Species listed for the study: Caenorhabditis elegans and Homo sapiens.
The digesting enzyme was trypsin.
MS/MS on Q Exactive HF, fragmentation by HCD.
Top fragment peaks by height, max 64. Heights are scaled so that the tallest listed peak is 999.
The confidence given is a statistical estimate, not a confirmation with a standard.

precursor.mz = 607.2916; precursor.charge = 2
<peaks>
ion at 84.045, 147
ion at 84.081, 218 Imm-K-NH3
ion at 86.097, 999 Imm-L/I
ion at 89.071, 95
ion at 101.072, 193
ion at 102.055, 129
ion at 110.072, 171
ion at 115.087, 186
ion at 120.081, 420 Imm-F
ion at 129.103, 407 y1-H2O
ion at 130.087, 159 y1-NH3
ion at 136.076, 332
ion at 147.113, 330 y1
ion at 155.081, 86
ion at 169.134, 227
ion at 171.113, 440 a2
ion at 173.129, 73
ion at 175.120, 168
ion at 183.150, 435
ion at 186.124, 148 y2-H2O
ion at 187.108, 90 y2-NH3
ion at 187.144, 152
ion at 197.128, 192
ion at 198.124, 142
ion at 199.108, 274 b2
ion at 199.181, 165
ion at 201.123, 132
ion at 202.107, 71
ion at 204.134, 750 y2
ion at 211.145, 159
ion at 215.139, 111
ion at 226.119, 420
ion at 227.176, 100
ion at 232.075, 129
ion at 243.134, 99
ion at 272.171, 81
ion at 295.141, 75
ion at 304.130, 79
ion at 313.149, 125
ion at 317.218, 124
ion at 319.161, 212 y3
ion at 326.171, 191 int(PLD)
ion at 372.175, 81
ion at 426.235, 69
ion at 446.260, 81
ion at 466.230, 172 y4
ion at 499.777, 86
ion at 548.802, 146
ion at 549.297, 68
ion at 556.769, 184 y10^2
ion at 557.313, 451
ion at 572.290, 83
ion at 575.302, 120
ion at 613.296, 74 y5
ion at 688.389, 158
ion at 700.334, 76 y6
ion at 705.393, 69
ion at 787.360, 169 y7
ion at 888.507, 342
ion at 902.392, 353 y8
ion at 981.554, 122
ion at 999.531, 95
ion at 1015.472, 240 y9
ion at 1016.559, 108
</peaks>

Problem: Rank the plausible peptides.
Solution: TPLDSSFFDGK
Match confidence: confident, 99%
Probably mixed in: VPQSIIEEIGK/2 at m/z 606.85, with 197.128 = b2; 317.218 = y3; 446.260 = y4; 575.302 = y5; 688.389 = y6; 888.507 = y8; 1016.559 = y9